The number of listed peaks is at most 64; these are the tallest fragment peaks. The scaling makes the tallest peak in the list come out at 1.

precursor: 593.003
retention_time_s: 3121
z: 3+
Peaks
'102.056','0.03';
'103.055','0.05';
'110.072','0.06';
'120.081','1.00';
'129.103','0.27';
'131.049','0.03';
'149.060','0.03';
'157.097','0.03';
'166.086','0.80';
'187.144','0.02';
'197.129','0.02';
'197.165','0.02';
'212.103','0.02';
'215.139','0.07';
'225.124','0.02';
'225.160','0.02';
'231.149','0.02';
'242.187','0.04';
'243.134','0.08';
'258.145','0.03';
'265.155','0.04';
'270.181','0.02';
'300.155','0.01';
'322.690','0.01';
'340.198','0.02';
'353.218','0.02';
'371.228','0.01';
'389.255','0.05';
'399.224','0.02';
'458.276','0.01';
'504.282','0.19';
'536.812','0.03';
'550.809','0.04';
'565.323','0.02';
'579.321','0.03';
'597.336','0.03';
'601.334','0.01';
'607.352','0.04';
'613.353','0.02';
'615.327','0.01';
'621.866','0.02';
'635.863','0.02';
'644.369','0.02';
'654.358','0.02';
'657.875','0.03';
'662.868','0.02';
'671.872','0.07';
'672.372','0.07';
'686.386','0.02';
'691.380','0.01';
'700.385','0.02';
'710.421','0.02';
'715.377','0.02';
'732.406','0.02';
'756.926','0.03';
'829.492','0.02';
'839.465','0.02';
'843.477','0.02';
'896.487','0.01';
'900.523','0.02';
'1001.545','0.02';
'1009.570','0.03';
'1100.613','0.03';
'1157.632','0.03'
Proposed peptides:
1. KLFDPNKTGVIELGVF	99%
Modified residues: none; Elemental formula: C84H133N19O23; Bond coverage: 12 of 15; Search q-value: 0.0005; Peptide ends: one end was not made by the enzyme; Order not fixed by the main ion series: K1-L2, T8-G9, L13-G14
Peak labels: y1 (166.086), y2 (265.155), b2 (242.187), b3 (389.255), b4 (504.282), b5 (601.334), b6 (715.377), b7 (843.477), b9 (1001.545), b10 (1100.613), b10++ (550.809), b11++ (607.352), b12++ (671.872), b14++ (756.926), b2-NH3 (225.160), b12-H2O++ (662.868), internal-GV-CO (129.103), internal-GV (157.097), internal-PN (212.103), internal-IE-CO (215.139), internal-IE-H2O (225.124), internal-IE (243.134), internal-TGV (258.145), internal-GVI (270.181), internal-ELG (300.155), internal-PNK (340.198), internal-TGVI (371.228), internal-GVIE (399.224), internal-PNKTGV (597.336), E immonium (102.056), F immonium (120.081), b12++ 13C (672.372)

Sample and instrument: This sample is of Macrostomum lignano origin. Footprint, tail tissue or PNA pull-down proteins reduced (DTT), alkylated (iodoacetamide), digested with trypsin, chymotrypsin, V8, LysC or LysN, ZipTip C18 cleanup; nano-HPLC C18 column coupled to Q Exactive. Sample details: strain: DV1; material: tail tissue; extract: deglycosylated. Peptides were generated by digestion with Lys-N. Instrument used: Q Exactive. Fragmentation used: HCD.